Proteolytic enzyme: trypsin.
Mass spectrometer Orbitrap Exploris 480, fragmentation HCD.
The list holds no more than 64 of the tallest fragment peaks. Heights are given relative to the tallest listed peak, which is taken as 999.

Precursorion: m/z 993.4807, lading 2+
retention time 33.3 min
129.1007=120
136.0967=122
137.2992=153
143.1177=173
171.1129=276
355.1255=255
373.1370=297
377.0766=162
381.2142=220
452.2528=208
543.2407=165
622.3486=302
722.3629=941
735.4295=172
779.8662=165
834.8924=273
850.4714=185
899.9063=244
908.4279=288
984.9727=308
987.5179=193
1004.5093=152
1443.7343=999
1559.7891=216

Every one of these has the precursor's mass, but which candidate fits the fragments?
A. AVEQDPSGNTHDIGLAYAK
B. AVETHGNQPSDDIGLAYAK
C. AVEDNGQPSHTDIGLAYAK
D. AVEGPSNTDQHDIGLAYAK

The answer is A. Count of matched b and y ions: 12 for A, 7 for B, 7 for C and 8 for D.

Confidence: almost certain
Identified fragments:
129.1007 y1-H2O
143.1177 a2
171.1129 b2
355.1255 int(EQD-H2O)
373.1370 int(EQD)
381.2142 y3
452.2528 y4
543.2407 b5
622.3486 y6
722.3629 y14(2+)
735.4295 y7
779.8662 y15(2+)
834.8924 y16-H2O(2+)
850.4714 y8
899.9063 y17-NH3(2+)
908.4279 y17(2+)
984.9727 parent-NH3(2+)
987.5179 y9
1443.7343 y14